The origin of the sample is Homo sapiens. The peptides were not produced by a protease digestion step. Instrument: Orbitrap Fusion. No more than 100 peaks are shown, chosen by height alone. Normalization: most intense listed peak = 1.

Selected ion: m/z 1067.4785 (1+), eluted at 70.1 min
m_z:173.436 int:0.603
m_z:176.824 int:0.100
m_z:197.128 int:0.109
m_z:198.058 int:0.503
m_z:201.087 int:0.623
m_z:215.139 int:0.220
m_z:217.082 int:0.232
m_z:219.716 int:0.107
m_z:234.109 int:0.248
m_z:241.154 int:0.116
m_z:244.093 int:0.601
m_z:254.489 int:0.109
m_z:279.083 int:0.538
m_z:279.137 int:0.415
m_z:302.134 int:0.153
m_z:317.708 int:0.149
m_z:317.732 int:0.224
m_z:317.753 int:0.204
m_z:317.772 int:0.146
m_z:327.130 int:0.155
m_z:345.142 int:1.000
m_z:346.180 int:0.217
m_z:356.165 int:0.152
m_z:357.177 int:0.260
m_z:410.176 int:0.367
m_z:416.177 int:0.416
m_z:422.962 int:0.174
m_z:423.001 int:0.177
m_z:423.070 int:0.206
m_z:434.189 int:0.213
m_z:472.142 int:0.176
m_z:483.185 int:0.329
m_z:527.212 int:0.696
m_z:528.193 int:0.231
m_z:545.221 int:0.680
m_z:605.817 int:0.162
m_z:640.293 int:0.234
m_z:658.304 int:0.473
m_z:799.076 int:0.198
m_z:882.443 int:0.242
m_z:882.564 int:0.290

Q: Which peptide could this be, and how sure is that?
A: AETDQIMM[+15.9949]I
Chance of being right: 95%

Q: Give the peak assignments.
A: y2 279.137 | y3 410.176 | b2 201.087 | b3 302.134 | b5 545.221 | b6 658.304 | y2-CH4SO 215.139 | y3-CH4SO 346.180 | b5-H2O 527.212 | b5-NH3 528.193 | b6-H2O 640.293 | int TDQ-H2O 327.130 | int TDQ 345.142 | int DQI 357.177

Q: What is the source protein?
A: DNA polymerase epsilon catalytic subunit A (POLE, Q07864), residues 288 to 296.